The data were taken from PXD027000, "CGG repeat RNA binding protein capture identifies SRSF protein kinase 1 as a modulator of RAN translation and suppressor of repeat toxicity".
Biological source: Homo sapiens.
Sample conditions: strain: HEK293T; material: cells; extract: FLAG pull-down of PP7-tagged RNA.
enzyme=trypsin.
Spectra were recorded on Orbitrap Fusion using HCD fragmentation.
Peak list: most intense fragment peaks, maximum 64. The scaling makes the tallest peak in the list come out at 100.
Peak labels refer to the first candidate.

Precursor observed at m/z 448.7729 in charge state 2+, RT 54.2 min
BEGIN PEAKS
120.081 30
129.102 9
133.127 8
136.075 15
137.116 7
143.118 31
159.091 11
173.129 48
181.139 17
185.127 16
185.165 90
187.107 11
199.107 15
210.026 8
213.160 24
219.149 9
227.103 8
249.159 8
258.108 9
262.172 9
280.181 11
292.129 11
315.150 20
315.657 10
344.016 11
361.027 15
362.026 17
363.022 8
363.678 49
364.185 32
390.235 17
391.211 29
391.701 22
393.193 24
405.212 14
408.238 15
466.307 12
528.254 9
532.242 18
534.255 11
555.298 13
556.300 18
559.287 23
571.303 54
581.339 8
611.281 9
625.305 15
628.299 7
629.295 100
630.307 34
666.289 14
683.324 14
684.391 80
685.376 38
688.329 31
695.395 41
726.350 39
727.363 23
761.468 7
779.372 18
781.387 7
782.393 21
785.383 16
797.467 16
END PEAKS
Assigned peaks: 185.165 -> a2, 684.391 -> y5, 571.303 -> y4, 391.211 -> y3-NH3, 213.160 -> b2, 797.467 -> y6, 136.075 -> imm(Y), 408.238 -> y3, 405.212 -> internal IYQ, 280.181 -> y2, 534.255 -> internal IYQE, 262.172 -> y2-H2O, 133.127 -> y1-H2O
Potential peptides:
  VIIYQEK(+4.03) [99%]
Modified residues: a SILAC label on K7; Molecular formula: C42H65[2H]4N9O12; Error: -0.5 ppm; Intensity explained: 27%; Stretches of unproven order: E6-K7